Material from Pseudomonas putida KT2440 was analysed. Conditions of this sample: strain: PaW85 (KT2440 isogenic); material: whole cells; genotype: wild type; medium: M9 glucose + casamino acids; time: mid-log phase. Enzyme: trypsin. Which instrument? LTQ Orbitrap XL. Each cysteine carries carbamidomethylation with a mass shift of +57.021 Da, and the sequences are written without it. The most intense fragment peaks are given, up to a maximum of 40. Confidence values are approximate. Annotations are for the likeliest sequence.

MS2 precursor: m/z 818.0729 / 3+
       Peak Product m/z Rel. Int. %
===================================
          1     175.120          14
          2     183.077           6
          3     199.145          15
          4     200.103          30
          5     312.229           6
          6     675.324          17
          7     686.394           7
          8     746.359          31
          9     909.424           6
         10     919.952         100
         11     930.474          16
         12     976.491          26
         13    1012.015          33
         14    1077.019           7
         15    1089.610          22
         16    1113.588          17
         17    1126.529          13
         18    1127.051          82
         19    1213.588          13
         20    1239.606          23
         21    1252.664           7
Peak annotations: y(1) +R (175.120); y(5) (675.324); y(6) +A (746.359); y(8) +LA (930.474); y(11) +PAD (1213.588); y(16)(2+) (919.952); y(17)(2+) +L (976.491); y(18)(2+) +A (1012.015); y(20)(2+) +TE (1127.051); b(2) +AQ (200.103); b(11) (1239.606); b(2)-NH3 (183.077)
Best candidate: AQTEALPWRDAPADLAAWEQGR (fairly high)
Modified residues: none | Error: +1.5 ppm | Matched intensity: 80% | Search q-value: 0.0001 | Protein's organism: Pseudomonas putida | Neutral mass: 2451.197 Da | Order not fixed by the main ion series: A1-Q2, T3-E4, P7-A11, P12-D14, L15-A16, W18-G21